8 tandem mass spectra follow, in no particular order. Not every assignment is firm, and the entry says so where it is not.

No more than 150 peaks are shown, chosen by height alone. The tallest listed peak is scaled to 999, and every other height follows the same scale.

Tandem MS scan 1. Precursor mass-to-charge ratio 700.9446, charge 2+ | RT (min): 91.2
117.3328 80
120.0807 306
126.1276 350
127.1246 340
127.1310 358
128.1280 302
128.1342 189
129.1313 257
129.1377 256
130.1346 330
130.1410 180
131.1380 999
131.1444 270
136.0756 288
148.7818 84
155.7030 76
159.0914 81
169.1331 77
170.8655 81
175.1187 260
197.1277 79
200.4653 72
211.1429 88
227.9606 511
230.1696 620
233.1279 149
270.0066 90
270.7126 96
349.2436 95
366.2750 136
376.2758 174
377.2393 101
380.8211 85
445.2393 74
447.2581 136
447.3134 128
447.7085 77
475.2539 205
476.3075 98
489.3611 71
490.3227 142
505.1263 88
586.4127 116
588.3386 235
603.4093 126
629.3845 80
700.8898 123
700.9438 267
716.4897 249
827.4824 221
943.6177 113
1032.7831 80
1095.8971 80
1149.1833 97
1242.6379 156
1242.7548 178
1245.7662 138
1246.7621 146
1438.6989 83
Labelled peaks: 120.0807: imm(F), 126.1276: reporter ion, 127.1246: reporter ion, 127.1310: reporter ion, 128.1280: reporter ion, 128.1342: reporter ion, 129.1313: reporter ion, 129.1377: reporter ion, 130.1346: reporter ion, 130.1410: reporter ion, 131.1380: reporter ion, 131.1444: reporter ion, 175.1187: y1, 230.1696: cleaved tag, 349.2436: a1, 377.2393: b1, 490.3227: b2, 603.4093: b3, 700.9438: precursor^2, 716.4897: b4, 943.6177: b6
Best hit: (tmt)-FLILLNPSVR
Probability correct: 0.80
Neutral mass: 1399.875 Da

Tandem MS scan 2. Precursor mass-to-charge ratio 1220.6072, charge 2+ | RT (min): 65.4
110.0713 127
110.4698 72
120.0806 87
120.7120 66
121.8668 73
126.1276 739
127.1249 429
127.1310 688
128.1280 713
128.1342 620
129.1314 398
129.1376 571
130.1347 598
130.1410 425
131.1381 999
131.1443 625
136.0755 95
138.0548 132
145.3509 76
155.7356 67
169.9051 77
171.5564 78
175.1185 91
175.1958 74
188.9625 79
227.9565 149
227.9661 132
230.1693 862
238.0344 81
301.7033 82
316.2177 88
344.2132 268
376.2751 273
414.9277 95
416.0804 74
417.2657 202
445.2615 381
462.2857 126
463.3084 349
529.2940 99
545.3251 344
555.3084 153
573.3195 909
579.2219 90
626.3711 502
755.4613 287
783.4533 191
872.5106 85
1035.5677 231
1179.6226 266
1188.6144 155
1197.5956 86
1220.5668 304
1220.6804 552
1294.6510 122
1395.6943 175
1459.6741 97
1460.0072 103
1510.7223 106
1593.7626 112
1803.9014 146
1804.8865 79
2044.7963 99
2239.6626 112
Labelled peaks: none
Best hit: none found
Neutral mass: 2439.200 Da

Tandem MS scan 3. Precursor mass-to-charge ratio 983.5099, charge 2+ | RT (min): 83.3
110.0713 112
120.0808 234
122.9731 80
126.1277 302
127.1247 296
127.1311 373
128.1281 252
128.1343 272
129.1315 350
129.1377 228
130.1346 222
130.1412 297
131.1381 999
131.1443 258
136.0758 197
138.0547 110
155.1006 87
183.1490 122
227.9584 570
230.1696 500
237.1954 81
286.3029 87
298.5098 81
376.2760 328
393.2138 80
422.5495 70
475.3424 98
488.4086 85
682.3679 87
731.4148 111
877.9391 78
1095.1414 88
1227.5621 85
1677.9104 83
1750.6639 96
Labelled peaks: none
Best hit: unassigned
Neutral mass: 1965.005 Da

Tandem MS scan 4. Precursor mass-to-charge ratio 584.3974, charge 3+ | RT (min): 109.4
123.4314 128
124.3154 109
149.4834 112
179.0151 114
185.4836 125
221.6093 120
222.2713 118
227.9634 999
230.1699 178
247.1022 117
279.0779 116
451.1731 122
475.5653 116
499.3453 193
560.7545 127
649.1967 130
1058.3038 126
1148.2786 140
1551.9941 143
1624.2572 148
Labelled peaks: none
Best hit: no reliable match
Neutral mass: 1750.170 Da

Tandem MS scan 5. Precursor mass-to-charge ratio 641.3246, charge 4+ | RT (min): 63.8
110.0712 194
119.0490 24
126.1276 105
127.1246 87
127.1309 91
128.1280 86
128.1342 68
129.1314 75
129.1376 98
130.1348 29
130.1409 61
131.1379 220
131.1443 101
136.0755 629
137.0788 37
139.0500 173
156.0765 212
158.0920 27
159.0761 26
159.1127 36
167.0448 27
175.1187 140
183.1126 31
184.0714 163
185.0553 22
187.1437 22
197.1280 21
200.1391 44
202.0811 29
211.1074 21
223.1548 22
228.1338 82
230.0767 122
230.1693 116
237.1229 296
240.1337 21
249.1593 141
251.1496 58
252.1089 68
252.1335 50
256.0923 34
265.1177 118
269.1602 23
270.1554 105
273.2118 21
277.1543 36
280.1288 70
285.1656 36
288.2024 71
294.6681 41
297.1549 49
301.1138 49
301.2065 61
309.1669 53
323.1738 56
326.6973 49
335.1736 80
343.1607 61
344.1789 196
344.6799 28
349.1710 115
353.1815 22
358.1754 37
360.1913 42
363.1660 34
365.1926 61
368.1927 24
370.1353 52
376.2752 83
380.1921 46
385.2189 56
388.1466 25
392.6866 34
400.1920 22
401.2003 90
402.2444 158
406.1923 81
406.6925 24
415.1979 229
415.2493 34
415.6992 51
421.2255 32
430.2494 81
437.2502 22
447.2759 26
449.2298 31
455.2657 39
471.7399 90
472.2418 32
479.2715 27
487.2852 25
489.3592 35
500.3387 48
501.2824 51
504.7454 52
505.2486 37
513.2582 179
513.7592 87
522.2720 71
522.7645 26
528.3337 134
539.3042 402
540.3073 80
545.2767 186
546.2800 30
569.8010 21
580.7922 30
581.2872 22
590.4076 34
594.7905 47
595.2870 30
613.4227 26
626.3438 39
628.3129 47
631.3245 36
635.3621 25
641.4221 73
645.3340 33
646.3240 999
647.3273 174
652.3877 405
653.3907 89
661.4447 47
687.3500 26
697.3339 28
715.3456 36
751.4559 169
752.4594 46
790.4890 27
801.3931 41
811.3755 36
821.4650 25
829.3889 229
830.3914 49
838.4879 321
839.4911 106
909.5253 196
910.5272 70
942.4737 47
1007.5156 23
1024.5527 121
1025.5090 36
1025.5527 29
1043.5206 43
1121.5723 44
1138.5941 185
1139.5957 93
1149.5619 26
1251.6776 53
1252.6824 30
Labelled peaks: none
Best hit: no peptide assigned
Neutral mass: 2561.269 Da

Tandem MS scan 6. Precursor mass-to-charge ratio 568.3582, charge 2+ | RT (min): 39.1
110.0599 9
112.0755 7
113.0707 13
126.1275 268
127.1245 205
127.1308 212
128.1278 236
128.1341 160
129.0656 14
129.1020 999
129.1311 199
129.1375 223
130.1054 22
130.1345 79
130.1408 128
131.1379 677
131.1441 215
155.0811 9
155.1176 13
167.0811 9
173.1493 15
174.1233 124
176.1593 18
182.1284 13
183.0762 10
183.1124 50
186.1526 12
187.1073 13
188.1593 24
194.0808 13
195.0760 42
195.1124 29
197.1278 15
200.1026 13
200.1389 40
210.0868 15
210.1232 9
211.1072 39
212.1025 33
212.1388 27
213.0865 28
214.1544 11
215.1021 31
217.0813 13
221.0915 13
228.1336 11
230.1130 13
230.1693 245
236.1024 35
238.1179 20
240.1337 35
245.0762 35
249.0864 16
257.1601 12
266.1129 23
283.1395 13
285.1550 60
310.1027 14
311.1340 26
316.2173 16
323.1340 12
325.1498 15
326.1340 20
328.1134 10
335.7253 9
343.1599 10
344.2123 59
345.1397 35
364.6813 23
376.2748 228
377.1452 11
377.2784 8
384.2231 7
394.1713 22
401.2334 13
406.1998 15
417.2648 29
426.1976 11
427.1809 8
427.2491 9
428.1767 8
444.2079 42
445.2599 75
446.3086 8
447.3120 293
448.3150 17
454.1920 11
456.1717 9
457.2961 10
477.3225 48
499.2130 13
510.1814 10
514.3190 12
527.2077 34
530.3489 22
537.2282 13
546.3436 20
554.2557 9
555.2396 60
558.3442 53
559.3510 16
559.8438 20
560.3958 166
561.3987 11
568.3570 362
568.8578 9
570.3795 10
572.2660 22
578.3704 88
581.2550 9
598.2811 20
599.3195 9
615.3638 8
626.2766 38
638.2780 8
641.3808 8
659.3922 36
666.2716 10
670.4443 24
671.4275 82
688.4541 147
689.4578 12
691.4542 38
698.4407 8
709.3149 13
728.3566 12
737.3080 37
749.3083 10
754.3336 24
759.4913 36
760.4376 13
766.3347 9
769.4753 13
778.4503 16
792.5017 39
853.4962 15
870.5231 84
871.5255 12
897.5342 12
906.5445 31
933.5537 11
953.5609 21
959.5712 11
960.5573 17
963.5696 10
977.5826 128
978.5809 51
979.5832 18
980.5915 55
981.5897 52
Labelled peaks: none
Best hit: no peptide assigned
Neutral mass: 1134.702 Da

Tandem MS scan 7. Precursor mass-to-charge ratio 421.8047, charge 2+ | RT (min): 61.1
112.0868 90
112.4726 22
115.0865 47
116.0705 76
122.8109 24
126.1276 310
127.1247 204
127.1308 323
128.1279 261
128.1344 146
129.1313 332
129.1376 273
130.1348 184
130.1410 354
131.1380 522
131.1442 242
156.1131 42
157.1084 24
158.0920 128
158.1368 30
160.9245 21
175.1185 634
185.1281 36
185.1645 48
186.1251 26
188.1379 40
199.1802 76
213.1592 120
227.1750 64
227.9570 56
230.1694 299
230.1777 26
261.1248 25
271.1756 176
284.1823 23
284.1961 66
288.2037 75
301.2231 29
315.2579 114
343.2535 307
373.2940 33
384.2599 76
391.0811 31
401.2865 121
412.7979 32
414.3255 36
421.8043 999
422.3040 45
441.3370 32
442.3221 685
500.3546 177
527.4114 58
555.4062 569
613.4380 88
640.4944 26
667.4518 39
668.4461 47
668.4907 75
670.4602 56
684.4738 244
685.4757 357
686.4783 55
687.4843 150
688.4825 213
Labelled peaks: none
Best hit: none found
Neutral mass: 841.595 Da

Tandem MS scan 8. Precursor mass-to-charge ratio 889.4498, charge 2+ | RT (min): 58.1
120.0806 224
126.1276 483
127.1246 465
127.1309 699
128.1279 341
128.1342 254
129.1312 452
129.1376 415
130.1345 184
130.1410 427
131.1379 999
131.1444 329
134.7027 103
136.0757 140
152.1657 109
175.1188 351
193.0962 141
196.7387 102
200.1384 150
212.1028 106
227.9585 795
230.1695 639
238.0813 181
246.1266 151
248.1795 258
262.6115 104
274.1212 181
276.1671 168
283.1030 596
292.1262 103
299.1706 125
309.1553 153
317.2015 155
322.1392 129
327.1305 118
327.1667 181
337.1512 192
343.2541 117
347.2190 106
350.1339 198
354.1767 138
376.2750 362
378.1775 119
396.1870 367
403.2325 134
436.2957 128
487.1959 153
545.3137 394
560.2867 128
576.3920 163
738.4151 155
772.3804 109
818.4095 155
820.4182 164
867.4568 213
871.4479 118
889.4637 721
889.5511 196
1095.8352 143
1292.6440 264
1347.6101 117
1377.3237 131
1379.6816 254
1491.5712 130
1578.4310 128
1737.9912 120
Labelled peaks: none
Best hit: unknown
Neutral mass: 1776.885 Da

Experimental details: organism=Drosophila melanogaster. Protease for the digest: trypsin. How were the spectra acquired? On Orbitrap Fusion, using HCD.